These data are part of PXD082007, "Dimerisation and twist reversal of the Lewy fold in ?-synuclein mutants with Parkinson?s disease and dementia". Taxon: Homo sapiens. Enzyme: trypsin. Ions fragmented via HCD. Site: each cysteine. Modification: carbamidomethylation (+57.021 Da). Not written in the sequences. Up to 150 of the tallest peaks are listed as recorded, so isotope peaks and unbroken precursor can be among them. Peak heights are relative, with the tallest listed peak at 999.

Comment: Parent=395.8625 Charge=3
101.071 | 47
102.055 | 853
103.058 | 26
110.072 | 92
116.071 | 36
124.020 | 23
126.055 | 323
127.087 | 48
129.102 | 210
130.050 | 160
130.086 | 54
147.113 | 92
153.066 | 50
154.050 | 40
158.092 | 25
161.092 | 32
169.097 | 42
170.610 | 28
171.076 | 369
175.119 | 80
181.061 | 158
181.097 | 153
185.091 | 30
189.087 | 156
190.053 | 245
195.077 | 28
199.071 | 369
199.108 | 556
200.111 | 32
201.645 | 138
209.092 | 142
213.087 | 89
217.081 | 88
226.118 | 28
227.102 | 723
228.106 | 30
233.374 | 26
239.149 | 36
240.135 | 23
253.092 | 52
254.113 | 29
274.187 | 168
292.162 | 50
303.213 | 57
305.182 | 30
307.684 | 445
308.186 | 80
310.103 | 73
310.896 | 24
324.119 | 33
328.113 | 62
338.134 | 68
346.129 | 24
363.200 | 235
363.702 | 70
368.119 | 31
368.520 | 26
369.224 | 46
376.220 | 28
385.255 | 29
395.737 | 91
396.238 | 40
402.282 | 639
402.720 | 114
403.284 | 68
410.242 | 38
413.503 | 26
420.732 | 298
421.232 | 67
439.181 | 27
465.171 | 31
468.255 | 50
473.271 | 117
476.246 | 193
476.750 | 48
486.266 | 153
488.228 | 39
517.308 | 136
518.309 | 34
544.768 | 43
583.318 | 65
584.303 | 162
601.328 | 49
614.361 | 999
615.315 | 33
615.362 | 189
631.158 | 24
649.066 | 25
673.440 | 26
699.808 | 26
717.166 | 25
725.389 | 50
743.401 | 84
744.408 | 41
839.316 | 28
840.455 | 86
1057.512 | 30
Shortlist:
1) ESEPEPDVRK	99%
Molecular formula: C49H80N14O20 | Matched intensity: 66% | Cleavages seen: 8 of 9 | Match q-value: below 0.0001 | Species: Homo sapiens | Measured neutral mass: 1184.566 Da
Ions assigned: 102.055 (a1), 103.058 (a1 isotope), 129.102 (y1-H2O), 130.086 (y1-NH3), 147.113 (y1), 185.091 (internal-PD-CO), 189.087 (a2), 199.071 (b2-H2O), 199.108 (internal-EP-CO), 200.111 (internal-EP-CO isotope), 201.645 (y3 2+), 209.092 (internal-EP-H2O), 213.087 (internal-PD), 217.081 (b2), 227.102 (internal-EP), 228.106 (internal-EP isotope), 303.213 (y2), 307.684 (y5 2+), 308.186 (y5 2+ isotope), 328.113 (b3-H2O), 363.200 (y6-H2O 2+), 363.702 (y6-H2O 2+ isotope), 385.255 (y3-NH3), 402.282 (y3), 403.284 (y3 isotope), 420.732 (y7 2+), 421.232 (y7 2+ isotope), 439.181 (internal-PEPD), 468.255 (internal-PDVR), 476.246 (y8-H2O 2+), 476.750 (y8-H2O 2+ isotope), 517.308 (y4), 518.309 (y4 isotope), 614.361 (y5), 615.362 (y5 isotope), 725.389 (y6-H2O), 743.401 (y6), 744.408 (y6 isotope), 840.455 (y7)